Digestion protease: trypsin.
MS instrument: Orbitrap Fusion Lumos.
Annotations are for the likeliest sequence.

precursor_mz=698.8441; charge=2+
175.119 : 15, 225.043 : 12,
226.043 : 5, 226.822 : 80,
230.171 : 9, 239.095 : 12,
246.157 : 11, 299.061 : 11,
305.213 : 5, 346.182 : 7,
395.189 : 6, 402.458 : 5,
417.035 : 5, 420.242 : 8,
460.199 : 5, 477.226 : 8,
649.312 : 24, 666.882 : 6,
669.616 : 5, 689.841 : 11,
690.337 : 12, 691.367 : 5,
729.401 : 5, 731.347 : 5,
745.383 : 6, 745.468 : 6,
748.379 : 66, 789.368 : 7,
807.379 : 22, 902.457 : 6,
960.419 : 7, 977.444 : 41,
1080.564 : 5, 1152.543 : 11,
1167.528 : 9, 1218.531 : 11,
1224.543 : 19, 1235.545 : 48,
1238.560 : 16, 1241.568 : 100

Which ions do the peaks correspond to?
{"y_1 +R": 175.12, "y_3 +GN": 346.18, "y_4 +M": 477.23, "y_7 +ASI": 748.38, "y_9 +ND": 977.44, "b_1 +[TMTpro]-D": 420.24, "b_3 +ND": 649.31, "b_5 +AS": 807.38, "y_4-NH3": 460.20, "y_7-NH3": 731.35, "y_9-NH3": 960.42, "b_5-H2O": 789.37, "b_6-H2O": 902.46, "precursor-H2O^2+": 689.84, "precursor-NH3^2+": 690.34, "intact tag": 305.21}

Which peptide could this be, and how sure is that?
1) [TMTpro]-DNDASIMGNR	99%

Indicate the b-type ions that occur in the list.
b1, b3 and b5.